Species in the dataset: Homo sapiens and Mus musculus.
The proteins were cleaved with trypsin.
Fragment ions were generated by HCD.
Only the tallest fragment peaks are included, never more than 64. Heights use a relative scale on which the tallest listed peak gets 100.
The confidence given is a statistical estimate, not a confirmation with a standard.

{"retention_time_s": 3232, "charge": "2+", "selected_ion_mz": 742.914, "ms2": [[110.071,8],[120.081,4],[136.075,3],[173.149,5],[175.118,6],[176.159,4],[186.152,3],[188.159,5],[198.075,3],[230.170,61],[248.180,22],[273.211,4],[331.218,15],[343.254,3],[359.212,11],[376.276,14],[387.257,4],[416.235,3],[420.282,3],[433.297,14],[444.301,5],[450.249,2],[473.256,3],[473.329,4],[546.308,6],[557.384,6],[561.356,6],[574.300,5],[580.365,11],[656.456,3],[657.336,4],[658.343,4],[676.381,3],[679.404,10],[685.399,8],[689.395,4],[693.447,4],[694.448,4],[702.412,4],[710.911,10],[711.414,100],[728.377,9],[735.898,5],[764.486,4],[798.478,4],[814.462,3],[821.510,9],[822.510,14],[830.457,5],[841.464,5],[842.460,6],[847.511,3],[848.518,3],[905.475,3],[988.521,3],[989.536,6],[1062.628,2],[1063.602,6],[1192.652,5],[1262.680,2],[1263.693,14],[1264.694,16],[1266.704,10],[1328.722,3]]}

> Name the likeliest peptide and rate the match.
(tmt)-EGGTM(ox)ALFGK(tmt)
Assignment confidence: almost certain, 99%

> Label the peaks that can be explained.
376.276 y1 +K(tmt), 433.297 y2 +G, 580.365 y3 +F, 693.447 y4 +L, 764.486 y5 +A, 359.212 b1 +(tmt)-E, 416.235 b2 +G, 473.256 b3 +G, 574.300 b4 +T, 657.336 b5-64, 728.377 b6-64, 841.464 b7-64, 331.218 a1, 546.308 a4, 710.911 precursor-64(2+), 120.081 immonium F, 230.170 intact tag

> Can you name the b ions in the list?
b1, b2, b3 and b4.

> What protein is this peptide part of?
Neural cell adhesion molecule L1 (L1cam, P11627, Mus musculus), residues 1008 to 1017.

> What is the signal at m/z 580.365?
That's y3 at m/z 580.365, in other words the last 3 residues (FGK), charge 1+.